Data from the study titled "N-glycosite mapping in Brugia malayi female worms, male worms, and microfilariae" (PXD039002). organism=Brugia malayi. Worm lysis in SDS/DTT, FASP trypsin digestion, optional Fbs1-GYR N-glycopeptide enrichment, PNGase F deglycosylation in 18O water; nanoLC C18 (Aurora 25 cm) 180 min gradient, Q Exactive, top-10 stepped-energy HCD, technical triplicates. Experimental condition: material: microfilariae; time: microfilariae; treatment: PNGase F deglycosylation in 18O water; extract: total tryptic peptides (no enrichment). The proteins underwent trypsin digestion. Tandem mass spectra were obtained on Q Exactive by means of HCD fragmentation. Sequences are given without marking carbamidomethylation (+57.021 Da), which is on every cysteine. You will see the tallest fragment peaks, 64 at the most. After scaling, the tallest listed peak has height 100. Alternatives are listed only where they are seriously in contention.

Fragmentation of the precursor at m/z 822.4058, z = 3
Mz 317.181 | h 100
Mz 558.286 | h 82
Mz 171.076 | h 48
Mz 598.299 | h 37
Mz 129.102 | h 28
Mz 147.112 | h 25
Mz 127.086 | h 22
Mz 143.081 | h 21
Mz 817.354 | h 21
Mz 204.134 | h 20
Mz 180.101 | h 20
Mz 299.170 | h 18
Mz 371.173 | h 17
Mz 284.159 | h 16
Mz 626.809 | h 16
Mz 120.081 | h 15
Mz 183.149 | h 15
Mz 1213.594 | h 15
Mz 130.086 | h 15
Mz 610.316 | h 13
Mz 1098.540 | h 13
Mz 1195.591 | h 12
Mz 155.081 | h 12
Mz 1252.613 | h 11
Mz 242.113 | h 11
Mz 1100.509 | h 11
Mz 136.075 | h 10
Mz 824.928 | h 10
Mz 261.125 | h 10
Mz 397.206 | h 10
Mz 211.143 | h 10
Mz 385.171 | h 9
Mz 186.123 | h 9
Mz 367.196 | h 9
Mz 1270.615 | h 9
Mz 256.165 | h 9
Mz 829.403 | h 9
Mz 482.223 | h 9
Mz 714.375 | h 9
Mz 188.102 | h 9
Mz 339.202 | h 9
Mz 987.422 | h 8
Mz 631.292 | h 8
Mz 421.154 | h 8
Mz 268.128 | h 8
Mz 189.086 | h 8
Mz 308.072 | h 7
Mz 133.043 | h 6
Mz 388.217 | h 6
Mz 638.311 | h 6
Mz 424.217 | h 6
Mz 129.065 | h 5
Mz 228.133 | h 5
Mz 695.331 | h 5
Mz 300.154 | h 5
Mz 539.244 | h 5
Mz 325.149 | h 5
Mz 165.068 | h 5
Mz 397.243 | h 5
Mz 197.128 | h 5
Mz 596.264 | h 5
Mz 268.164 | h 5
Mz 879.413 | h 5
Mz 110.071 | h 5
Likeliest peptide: LM(ox)CPIGEP(ox)GLIGPP(ox)GVDGVP(ox)GAP(ox)GK
Confidence in the match: likely, 70%
Lower-ranked matches: none close
Neutral mass: 2464.196 Da
Explained peaks: 127.086 is internal GP-CO; 129.065 is internal GA; 129.102 is y1-H2O; 130.086 is y1-NH3; 133.043 is imm(C(cam)); 143.081 is internal P(ox)G-CO; 147.112 is y1; 155.081 is internal GP; 171.076 is internal P(ox)G; 183.149 is internal PI-CO; 186.123 is y2-H2O; 197.128 is b2-CH4SO; 204.134 is y2; 211.143 is internal PI; 242.113 is internal P(ox)GA; 261.125 is b2; 268.128 is internal GPP(ox); 268.164 is internal PIG; 284.159 is internal P(ox)GL; 299.170 is y3-H2O; 300.154 is y3-NH3; 308.072 is internal M(ox)C; 317.181 is y3; 325.149 is internal GPP(ox)G; 367.196 is internal PP(ox)GV; 371.173 is internal CPI; 385.171 is internal P(ox)GVD; 388.217 is y4; 397.206 is internal PIGE; 397.243 is internal P(ox)GLI; 421.154 is b3; 482.223 is internal PP(ox)GVD; 539.244 is internal PP(ox)GVDG; 558.286 is y6; 598.299 is y13 2+; 626.809 is y14 2+; 631.292 is b5; 714.375 is y8; 817.354 is b7; 824.928 is y18 2+; 829.403 is y9; 987.422 is b9; 1098.540 is y12; 1100.509 is b10; 1195.591 is y13; 1213.594 is b11; 1252.613 is y14; 1270.615 is b12